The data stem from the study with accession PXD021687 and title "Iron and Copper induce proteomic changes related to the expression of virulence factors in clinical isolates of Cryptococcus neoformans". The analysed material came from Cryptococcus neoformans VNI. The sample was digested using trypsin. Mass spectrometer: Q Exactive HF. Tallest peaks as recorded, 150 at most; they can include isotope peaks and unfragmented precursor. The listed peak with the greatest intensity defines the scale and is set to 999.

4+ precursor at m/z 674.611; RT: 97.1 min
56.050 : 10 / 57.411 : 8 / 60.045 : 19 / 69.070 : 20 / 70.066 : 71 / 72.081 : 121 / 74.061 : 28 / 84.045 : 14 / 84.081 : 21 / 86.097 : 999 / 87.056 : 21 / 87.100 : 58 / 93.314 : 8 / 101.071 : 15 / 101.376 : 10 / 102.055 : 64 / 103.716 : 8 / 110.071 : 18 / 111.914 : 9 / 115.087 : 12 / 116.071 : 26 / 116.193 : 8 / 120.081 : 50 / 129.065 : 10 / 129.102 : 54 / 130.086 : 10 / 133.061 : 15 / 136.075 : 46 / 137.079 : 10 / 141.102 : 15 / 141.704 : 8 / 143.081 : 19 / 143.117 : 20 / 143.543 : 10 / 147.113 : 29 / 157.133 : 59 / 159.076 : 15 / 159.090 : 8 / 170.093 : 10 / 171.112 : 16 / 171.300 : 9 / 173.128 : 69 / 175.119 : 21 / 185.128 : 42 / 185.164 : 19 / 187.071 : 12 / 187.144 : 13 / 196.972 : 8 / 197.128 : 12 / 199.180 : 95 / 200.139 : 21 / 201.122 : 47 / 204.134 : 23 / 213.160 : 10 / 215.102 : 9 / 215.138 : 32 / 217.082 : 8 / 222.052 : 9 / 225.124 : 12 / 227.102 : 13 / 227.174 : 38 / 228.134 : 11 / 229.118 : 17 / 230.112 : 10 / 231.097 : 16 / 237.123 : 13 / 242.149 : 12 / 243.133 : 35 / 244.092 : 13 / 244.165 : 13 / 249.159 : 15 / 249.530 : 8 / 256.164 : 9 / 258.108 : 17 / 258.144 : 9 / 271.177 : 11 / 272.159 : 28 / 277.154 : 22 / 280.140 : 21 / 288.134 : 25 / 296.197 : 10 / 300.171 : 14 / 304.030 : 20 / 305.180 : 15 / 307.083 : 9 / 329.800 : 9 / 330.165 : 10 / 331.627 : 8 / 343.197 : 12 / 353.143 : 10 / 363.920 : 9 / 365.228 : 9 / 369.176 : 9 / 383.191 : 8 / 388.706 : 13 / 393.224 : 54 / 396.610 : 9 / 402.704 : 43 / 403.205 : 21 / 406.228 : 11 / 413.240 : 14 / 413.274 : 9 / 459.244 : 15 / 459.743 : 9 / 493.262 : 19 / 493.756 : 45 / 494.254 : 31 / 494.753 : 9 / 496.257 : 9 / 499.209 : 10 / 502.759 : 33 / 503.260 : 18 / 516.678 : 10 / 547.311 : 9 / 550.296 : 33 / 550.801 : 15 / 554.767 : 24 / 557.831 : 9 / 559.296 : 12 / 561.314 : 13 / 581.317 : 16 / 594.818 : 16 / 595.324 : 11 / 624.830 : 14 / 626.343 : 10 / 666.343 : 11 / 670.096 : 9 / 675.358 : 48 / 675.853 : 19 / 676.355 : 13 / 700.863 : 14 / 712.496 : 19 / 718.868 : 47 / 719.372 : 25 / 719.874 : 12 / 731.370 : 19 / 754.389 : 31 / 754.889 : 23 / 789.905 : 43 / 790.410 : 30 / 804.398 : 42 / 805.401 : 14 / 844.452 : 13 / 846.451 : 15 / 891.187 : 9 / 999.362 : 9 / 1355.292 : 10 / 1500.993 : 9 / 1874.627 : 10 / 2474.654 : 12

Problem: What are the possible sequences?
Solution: AAHIPANELSIAASTSGFIITHSTTGK - 90%

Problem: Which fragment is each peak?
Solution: 86.097 imm(L/I) | 199.180 int(II-CO) | 70.066 imm(P) | 173.128 int(LS-CO) | 102.055 imm(E) | 157.133 int(IA-CO) | 87.100 imm(L/I) M+1 | 393.224 b4 | 129.102 y1-H2O | 120.081 imm(F) | 201.122 int(LS) | 718.868 y14²⁺ | 493.756 b10-H2O²⁺ | 789.905 y16²⁺ | 402.704 b8²⁺ | 185.128 int(IA) | 804.398 b8 | 227.174 int(II) | 243.133 int(EL) | 502.759 b10²⁺ | 550.296 b11-H2O²⁺ | 215.138 int(IT) | 754.389 y15²⁺ | 494.254 b10-H2O²⁺ M+1 | 790.410 y16²⁺ M+1 | 147.113 y1 | 272.159 b6-H2O²⁺ | 74.061 y1²⁺ | 719.372 y14²⁺ M+1 | 754.889 y15²⁺ M+1 | 204.134 y2 | 87.056 imm(N) | 84.081 imm(K-NH3) | 280.140 b3 | 403.205 b8²⁺ M+1 | 60.045 imm(S) | 493.262 y5 | 143.081 b2 | 731.370 y7 | 110.071 imm(H) | 503.260 b10²⁺ M+1 | 581.317 y11²⁺ | 594.818 b12²⁺ | 459.244 b9²⁺ | 846.451 y17²⁺ | 159.076 int(AS) | 305.180 y3 | 550.801 b11-H2O²⁺ M+1 | 84.045 imm(E-H2O) | 805.401 b8 M+1 | 624.830 y12²⁺ | 187.144 int(IT-CO) | 844.452 y8 | 561.314 b6 | 244.092 int(NE) | 343.197 int(SIAA) | 225.124 int(EL-H2O) | 115.087 a2 | 559.296 b11²⁺ | 197.128 int(IT-H2O) | 719.874 y14²⁺ M+2 | 666.343 y13-H2O²⁺ | 595.324 b12²⁺ M+1 | 406.228 y4 | 230.112 int(AAS) | 130.086 y1-NH3 | 330.165 int(ELS) | 365.228 a4 | 670.096 precursor-H2O⁴⁺ | 459.743 b9²⁺ M+1 | 494.753 b10-H2O²⁺ M+2 | 256.164 int(IAA)

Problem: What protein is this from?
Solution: protein-ribulosamine 3-kinase (CNAG_02542, J9VPD5), residues 14 to 40.

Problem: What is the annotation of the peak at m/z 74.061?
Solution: m/z 74.061 is y1²⁺: the last residue (K), charge 2+.

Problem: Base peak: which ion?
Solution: Peak at m/z 86.097, assigned imm(L/I): the immonium ion of leucine or isoleucine.